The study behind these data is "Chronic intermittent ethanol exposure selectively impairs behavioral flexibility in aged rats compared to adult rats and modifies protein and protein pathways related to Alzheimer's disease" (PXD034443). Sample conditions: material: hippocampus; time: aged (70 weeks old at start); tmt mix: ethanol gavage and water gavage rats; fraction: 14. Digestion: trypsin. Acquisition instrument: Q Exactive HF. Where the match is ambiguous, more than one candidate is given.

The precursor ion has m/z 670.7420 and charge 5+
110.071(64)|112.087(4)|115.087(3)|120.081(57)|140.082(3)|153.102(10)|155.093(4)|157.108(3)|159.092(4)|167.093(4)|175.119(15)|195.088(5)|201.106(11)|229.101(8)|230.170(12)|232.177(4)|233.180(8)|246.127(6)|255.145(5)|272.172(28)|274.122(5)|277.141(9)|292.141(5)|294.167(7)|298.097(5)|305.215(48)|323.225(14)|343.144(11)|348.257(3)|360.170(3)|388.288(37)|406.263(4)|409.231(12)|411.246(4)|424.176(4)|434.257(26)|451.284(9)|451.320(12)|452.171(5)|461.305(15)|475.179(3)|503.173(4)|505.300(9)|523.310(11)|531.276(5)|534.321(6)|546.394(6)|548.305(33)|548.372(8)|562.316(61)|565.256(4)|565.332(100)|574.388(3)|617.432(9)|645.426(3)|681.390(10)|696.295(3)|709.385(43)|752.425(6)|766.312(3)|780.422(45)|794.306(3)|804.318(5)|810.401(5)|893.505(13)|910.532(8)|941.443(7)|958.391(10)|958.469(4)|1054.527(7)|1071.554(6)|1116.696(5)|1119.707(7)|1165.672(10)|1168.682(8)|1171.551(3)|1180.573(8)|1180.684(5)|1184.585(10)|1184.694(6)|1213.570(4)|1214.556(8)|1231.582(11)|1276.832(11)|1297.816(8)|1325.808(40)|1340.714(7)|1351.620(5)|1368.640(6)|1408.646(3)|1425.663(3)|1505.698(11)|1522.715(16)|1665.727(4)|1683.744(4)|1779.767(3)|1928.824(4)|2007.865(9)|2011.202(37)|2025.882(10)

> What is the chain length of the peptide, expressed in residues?
Length: 22 residues.

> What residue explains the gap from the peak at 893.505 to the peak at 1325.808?
The match is lysine (K) with a TMTpro tag: gap 432.303, residue mass 432.302.

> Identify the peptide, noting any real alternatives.
[TMTpro]-EQFALK[TMTpro]PMNC[Carbamidomethyl]PGHC[Carbamidomethyl]LMFDHRPR (firm, 99%)

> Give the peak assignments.
110.071 is immonium H; 112.087 is immonium R-NH3; 120.081 is immonium F; 157.108 is y1-H2O; 167.093 is int. GH-CO; 175.119 is y1; 195.088 is int. GH; 201.106 is int. PM-CO; 229.101 is int. PM; 246.127 is int. C[Carbamidomethyl]L-CO; 255.145 is y2-NH3; 272.172 is y2; 274.122 is int. C[Carbamidomethyl]L; 292.141 is int. PGH; 294.167 is int. HR; 298.097 is int. HC[Carbamidomethyl]; 305.215 is tag ion; 343.144 is int. PMN; 406.263 is a1; 411.246 is y3-NH3; 434.257 is b1; 452.171 is int. C[Carbamidomethyl]PGH; 503.173 is int. PMNC[Carbamidomethyl]; 534.321 is a2; 546.394 is int. LK[TMTpro]; 548.305 is y4-NH3; 562.316 is b2; 565.256 is int. PGHC[Carbamidomethyl]L; 565.332 is y4; 617.432 is int. ALK[TMTpro]; 681.390 is a3; 696.295 is int. PGHC[Carbamidomethyl]LM; 709.385 is b3; 752.425 is a4; 780.422 is b4; 810.401 is y6-NH3; 893.505 is b5; 941.443 is y7-NH3; 958.469 is y7; 1054.527 is y8-NH3; 1071.554 is y8; 1213.570 is y9-H2O; 1214.556 is y9-NH3; 1231.582 is y9; 1297.816 is a6; 1325.808 is b6; 1351.620 is y10-NH3; 1368.640 is y10; 1408.646 is y11-NH3; 1425.663 is y11; 1505.698 is y12-NH3; 1522.715 is y12; 1665.727 is y13-NH3; 1779.767 is y14-NH3; 2007.865 is y16-NH3

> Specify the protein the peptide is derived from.
Threonine--tRNA ligase 1, cytoplasmic (Tars1, Q5XHY5), residues 376 to 397; it is shared, with other genes numbering 1.

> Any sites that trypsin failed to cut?
Missed sites: 0.